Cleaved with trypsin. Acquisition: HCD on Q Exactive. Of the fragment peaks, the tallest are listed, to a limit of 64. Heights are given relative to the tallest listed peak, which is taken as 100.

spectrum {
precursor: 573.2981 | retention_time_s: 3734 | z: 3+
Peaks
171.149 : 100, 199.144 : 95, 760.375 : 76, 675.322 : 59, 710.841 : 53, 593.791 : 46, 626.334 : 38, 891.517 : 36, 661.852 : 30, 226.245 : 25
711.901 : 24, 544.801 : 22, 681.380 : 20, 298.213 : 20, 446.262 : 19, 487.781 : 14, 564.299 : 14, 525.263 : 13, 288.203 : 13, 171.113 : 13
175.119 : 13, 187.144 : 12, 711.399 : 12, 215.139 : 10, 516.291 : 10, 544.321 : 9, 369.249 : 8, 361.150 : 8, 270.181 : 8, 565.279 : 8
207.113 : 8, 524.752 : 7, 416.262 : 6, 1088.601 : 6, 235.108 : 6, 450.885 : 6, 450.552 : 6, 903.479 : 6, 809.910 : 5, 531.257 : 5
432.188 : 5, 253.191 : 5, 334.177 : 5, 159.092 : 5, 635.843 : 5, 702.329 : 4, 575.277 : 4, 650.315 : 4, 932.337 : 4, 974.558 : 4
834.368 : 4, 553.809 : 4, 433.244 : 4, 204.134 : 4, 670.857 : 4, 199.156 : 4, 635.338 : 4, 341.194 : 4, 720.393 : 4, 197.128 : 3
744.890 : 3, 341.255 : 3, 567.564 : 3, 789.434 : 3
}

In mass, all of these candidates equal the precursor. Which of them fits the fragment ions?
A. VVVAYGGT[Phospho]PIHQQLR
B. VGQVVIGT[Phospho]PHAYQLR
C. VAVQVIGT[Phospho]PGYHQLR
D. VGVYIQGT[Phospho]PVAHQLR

A (VVVAYGGT[Phospho]PIHQQLR).

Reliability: confident, 99%
Assignments: y1 175.119; y2 288.203; y3 416.262; y4 544.321; y5 681.380; y5^2 341.194; y7 891.517; y7^2 446.262; y9^2 565.279; y10^2 593.791; y11^2 675.322; y12^2 710.841; y13^2 760.375; y14^2 809.910; b2 199.144; b3 298.213; b4 369.249; y8-98 974.558; y8-98^2 487.781; y9-98^2 516.291; y10-98 1088.601; y10-98^2 544.801; y11-98^2 626.334; y12-98^2 661.852; y12-17^2 702.329; a2 171.149; a4 341.255; internal VA 171.113; internal AY-28 207.113; internal AY 235.108; internal VVA 270.181; internal VAY 334.177; internal VVAY 433.244